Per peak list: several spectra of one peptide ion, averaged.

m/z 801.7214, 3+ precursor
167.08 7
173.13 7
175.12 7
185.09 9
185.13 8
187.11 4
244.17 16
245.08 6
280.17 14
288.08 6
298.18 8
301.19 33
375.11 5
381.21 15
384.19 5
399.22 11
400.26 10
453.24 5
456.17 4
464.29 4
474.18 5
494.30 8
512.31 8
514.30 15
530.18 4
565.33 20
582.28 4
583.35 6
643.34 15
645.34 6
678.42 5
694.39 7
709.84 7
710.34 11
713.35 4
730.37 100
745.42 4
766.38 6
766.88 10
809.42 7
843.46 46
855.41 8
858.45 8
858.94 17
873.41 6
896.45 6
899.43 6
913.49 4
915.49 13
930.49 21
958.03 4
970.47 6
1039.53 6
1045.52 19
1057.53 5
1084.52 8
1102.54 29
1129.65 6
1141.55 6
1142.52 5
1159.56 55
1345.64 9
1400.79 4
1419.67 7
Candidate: LAPSLTLGC(+57.02)GSWGGN(+0.98)SISEN(+0.98)VGPK
How sure: strong
Modified residues: carbamidomethylation on C9, deamidation on N15 and deamidation on N20
Intensity explained: 17%
Bond coverage: 7 of 23
From protein: Bifunctional aldehyde-alcohol dehydrogenase AdhE (adhE, P0A9Q7)
Location: 413-436
Protein's organism: Escherichia coli
Stretches of unproven order: L1-A2, P3-T6, L7-C9, G10-S11, W12-N20, P23-K24
Peak annotations:
y2: 244.17
y3: 301.19
y4: 400.26
b2: 185.13
b6: 583.35
b9: 913.49
b11: 1057.53
y7-H2O: 713.35
y12-H2O: 1142.52
b5-H2O: 464.29
b6-H2O: 565.33
b7-H2O: 678.42
b11-H2O: 1039.53

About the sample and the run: Sample origin: Escherichia coli. Fragmentation was carried out by HCD.